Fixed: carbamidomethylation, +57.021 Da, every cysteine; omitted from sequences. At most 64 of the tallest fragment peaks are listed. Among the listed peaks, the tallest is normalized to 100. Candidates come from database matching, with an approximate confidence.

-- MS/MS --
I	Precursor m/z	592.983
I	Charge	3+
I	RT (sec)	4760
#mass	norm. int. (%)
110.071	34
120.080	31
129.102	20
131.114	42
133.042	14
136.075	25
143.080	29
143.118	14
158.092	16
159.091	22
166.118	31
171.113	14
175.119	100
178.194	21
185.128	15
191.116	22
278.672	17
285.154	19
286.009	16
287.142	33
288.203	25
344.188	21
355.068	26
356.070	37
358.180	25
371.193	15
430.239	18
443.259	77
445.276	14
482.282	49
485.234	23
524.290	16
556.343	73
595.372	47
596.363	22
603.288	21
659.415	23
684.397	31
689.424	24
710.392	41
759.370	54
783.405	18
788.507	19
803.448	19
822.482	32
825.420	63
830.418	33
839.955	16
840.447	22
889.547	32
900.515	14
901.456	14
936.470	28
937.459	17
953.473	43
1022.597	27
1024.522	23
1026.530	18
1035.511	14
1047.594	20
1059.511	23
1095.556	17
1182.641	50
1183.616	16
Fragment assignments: y1 +R at 175.12; y2 +L at 288.20; y4 +GH at 482.28; y5 +L at 595.37; y6 +D at 710.39; y7 +D at 825.42; y8 +Q at 953.47; y9 +A at 1024.52; y10 +A at 1095.56; y1-NH3 at 158.09; a1 at 129.10; int NAV at 285.15; H immonium at 110.07
Assignment: (+28.03)-QNAVLQAAQDDLGHLR
Confidence in the match: 0.90
Modifications: dimethylation on the N-terminus
Species: Mus musculus
Measured neutral mass: 1775.927 Da
Order not shown by the fragments: Q1-Q6, G13-H14

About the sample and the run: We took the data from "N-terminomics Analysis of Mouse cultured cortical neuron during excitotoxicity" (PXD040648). Organism of origin: Mus musculus. Sample conditions: strain: C57BL/6; material: primary cortical neurons (embryonic, 7 days in vitro); medium: neurobasal medium with B27; extract: N-terminal peptide enrichment (TAILS); fraction: fraction 2. For digestion, trypsin was used. Which instrument and fragmentation? LTQ Orbitrap and HCD.